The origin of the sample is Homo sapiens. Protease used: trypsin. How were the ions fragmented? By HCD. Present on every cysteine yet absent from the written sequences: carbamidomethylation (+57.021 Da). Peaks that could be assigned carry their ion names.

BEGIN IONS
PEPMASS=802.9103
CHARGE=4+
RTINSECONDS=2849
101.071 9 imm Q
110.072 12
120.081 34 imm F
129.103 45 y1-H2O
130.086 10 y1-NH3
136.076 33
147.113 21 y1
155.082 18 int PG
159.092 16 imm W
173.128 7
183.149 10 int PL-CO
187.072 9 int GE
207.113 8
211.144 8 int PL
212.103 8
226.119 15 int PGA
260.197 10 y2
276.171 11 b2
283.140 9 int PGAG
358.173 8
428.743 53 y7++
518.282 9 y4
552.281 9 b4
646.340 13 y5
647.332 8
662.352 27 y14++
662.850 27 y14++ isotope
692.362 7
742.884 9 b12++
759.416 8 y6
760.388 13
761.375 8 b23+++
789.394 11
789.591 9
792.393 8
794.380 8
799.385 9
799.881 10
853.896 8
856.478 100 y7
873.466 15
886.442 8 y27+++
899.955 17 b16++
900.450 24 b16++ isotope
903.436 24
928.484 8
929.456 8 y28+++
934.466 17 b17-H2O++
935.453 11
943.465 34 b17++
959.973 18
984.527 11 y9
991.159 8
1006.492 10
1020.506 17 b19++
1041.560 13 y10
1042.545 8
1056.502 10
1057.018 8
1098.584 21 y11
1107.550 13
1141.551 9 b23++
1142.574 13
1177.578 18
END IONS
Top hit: FKFEPPREPGWLGEGASPGAGGGAPLQEELK
Match confidence: secure
Modifications: none | Theoretical neutral mass: 3207.5989 Da | Mass error: +4.1 ppm | Backbone bonds with an ion: 17 of 30 | Stretches of unproven order: F1-K2, P5-L12, G13-A16, P18-G19